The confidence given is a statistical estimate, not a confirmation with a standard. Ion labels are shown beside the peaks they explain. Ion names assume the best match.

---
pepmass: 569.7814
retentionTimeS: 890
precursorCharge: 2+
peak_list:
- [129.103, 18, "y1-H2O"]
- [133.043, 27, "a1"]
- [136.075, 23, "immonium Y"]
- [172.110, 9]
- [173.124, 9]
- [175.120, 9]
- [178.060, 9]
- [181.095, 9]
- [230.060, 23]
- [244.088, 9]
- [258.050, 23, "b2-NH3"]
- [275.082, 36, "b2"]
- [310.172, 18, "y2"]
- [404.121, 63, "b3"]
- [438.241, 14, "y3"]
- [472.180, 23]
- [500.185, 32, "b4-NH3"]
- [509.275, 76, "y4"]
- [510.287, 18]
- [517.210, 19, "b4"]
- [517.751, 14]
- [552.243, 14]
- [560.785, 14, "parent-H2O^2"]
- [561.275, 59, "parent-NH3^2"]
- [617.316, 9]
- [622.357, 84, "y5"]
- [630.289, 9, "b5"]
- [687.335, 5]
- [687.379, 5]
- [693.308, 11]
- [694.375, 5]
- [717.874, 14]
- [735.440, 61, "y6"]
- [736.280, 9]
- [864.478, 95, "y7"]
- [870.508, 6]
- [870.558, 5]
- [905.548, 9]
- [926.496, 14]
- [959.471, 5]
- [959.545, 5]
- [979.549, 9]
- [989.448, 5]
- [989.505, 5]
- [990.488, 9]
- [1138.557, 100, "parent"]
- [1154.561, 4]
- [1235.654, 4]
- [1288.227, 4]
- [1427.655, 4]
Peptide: C(cam)NELIAQYK
Confidence: 99%
Competing matches: -
Modifications: carbamidomethylation on C1
Precursor mass error: -0.5 ppm
Intensity explained: 73%
Bonds covered: 6 of 8
Observed mass: 1137.548 Da
Stretches of unproven order: C1-N2, Y8-K9

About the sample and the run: Cells lysed, protein cleaned on 1D SDS-PAGE gel, trypsin digestion; nanoLC C18, 45 min gradient, TripleTOF 6600plus in SWATH mode, spectral library from gel slices. Protein cleavage by trypsin. Measured on TripleTOF 6600+.